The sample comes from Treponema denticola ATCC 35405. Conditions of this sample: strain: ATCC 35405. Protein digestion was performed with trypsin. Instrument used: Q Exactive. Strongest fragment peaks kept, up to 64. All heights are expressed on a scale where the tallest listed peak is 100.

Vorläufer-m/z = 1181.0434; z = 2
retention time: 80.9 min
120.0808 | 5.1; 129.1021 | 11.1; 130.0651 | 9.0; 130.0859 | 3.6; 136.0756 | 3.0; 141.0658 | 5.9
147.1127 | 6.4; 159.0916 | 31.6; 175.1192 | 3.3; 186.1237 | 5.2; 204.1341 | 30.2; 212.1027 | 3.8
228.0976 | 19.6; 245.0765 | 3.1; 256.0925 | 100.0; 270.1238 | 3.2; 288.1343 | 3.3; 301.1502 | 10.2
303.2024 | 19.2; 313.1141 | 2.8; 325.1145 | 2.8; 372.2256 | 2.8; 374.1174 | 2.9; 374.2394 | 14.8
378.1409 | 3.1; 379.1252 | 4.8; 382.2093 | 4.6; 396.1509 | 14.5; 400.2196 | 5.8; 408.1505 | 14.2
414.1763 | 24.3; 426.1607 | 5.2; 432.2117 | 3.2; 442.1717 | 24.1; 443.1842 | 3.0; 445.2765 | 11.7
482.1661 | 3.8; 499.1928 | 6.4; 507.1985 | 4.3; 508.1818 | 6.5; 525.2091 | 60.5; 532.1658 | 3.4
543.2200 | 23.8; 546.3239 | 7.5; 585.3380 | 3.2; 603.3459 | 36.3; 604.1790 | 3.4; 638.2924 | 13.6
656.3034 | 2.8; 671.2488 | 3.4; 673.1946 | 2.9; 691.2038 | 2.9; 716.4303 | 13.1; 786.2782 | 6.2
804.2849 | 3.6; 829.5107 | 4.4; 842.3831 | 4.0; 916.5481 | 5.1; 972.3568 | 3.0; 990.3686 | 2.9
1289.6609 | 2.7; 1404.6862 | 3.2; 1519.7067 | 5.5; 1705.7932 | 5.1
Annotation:
y1	147.1127
y2	204.1341
y3	303.2024
y4	374.2394
y5	445.2765
y6	546.3239
y7	603.3459
y8	716.4303
y9	829.5107
y10	916.5481
y13	1289.6609
y14	1404.6862
y15	1519.7067
y16	1705.7932
b1	141.0658
b2	256.0925
b3	442.1717
b4	543.2200
b5	656.3034
b6	842.3831
y1-H2O	129.1021
y1-NH3	130.0859
y2-H2O	186.1237
y7-H2O	585.3380
b4-H2O	525.2091
b5-H2O	638.2924
a2	228.0976
a3	414.1763
internal-DE	245.0765
internal-WT-H2O	270.1238
internal-WT	288.1343
internal-GTAA	301.1502
internal-DEE	374.1174
internal-WDDD	532.1658
Imm-W	159.0916
Suggested sequence: [Delta:H(2)C(2)]-NDWTLWDDDEESLIGTAAVGK, probability 0.90
Mods: an acetaldehyde adduct on the N-terminus; Calculated mass: 2360.0808 Da; Error: -3.6 ppm; Matched intensity: 79%; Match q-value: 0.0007; Taxon: Treponema denticola; Precursor neutral mass: 2360.072 Da; Stretches of unproven order: D9-E11